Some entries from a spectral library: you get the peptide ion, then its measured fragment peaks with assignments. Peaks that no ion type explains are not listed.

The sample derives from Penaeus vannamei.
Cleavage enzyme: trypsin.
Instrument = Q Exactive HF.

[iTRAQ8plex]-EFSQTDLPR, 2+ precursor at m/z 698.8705
- 272.171/999 <y2>
- 385.254/848 <y3>
- 434.248/621 <b1>
- 175.119/552 <y1>
- 255.144/456 <y2-17>
- 1012.484/354 <b6>
- 963.489/311 <y8>
- 816.416/176 <y7>
- 102.055/148 <Imm-E>
- 581.315/107 <b2>
- 690.359/101 <precursor-17(2+)>
- 668.347/96 <b3>
- 796.399/75 <b4>
How sure: 0.99